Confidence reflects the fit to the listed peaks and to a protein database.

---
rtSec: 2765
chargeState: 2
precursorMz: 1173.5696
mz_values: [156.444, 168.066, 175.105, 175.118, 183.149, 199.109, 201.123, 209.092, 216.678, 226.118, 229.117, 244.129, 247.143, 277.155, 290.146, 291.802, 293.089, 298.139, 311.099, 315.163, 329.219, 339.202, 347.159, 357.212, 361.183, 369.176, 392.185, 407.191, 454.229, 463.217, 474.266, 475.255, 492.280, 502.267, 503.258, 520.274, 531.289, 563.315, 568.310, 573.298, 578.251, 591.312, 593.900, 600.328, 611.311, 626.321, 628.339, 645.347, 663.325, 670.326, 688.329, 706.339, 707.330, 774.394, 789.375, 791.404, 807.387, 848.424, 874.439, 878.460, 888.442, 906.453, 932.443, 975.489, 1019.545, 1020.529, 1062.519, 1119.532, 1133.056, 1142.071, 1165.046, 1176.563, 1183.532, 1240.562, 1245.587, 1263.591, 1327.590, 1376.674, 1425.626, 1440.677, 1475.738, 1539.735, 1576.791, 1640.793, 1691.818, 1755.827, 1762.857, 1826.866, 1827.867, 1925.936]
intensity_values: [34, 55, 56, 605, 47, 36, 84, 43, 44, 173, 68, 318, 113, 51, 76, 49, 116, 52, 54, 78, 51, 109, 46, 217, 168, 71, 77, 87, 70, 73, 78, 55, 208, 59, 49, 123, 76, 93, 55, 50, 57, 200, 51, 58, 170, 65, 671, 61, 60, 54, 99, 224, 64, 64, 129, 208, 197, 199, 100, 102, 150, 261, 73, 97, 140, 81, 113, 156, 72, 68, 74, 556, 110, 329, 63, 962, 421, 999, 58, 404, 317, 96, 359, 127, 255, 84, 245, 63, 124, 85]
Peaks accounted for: y1 175.118 | y2 290.146 | y3 361.183 | y4 474.266 | y5 531.289 | y6 628.339 | y7 791.404 | y11 1183.532 | y12 1240.562 | y13 1327.590 | y14 1440.677 | y15 1539.735 | y16 1640.793 | y17 1755.827 | y18 1826.866 | b2 244.129 | b3 357.212 | b4 520.274 | b5 591.312 | b6 706.339 | b7 807.387 | b8 906.453 | b9 1019.545 | y6-NH3 611.311 | y8-CH4SO 874.439 | y9-CH4SO 975.489 | y10-CH4SO 1062.519 | y12-CH4SO 1176.563 | y13-CH4SO 1263.591 | y14-CH4SO 1376.674 | y15-CH4SO 1475.738 | y16-CH4SO 1576.791 | y17-CH4SO 1691.818 | y18-CH4SO 1762.857 | b2-H2O 226.118 | b3-H2O 339.202 | b4-H2O 502.267 | b5-H2O 573.298 | b6-H2O 688.329 | b7-H2O 789.375 | b8-H2O 888.442 | a3 329.219 | a4 492.280 | a5 563.315 | a8 878.460 | prec-NH3++ 1165.046 | TV internal 201.123 | DL internal 229.117 | LY internal 277.155 | LSGG internal 315.163 | PGIAD internal 454.229 | DLYA internal 463.217 | y18 iso1 1827.867
Candidate: KDLYAN[Deamidated]TVLSGGSTM[Oxidation]YPGIADR
Match probability: 99%
Other candidates: none found
Theoretical neutral mass: 2345.1209 Da
Precursor error: +1.6 ppm
Bonds covered: 17 of 21
Residues the ladder does not order: K1-D2, G12-M15

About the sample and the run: Proteins were digested with trypsin. The mass spectrometer was Orbitrap Fusion Lumos.